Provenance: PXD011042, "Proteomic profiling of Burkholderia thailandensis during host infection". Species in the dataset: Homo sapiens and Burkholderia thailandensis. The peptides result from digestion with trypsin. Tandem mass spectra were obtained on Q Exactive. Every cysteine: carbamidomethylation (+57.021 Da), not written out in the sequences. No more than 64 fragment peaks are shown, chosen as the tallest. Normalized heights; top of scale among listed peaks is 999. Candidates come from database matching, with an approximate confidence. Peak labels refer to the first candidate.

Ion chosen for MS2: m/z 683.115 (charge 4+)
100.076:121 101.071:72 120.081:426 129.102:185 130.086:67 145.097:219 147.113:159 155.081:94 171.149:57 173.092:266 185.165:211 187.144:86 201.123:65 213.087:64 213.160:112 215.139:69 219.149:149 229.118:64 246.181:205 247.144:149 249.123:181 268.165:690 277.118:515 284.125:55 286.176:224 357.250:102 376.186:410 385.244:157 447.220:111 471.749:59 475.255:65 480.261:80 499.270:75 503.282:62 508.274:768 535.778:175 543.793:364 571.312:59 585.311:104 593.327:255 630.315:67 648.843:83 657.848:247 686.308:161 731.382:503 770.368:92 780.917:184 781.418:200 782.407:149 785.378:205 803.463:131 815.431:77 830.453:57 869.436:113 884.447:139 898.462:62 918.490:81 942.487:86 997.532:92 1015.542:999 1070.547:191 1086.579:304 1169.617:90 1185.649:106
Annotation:
immonium Q	101.071
immonium F	120.081
y1-H2O	129.102
y1-NH3	130.086
a2	145.097
y1	147.113
b2-H2O	155.081
b2	173.092
LV-CO internal	185.165
TL-CO internal	187.144
EV-CO internal	201.123
PD internal	213.087
LV internal	213.160
TL internal	215.139
VF-CO internal	219.149
EV internal	229.118
y2	246.181
VF internal	247.144
FE-CO internal	249.123
b3-H2O	268.165
FE internal	277.118
APD internal	284.125
b3	286.176
a4	357.250
VFE internal	376.186
b4	385.244
b9(2+)	471.749
VVFE internal	475.255
y9-H2O(2+)	499.270
y4	503.282
y9(2+)	508.274
b10(2+)	535.778
y10(2+)	543.793
b6	571.312
b11(2+)	585.311
y11(2+)	593.327
y12-H2O(2+)	648.843
y12(2+)	657.848
y13(2+)	731.382
y14(2+)	780.917
y14(2+) isotope	781.418
y21(3+)	782.407
y7	803.463
y22(3+)	815.431
y15(2+)	830.453
y8	918.490
b9	942.487
y9-H2O	997.532
y9	1015.542
b10	1070.547
y10	1086.579
b11	1169.617
y11	1185.649
Possible peptides:
1. ATLVADKNEQVVFEVAPDATKQEVK, probability 99%
Modified residues: none
Monoisotopic mass: 2728.4283 Da
Explained intensity: 90%
Backbone bonds with an ion: 17 of 24
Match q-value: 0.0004
Protein: Large ribosomal subunit protein uL23 (rplW, Q2SU29)
Position in protein: 24-48
Stretches of unproven order: A1-T2, A5-D6, K7-E9, A19-K21, Q22-E23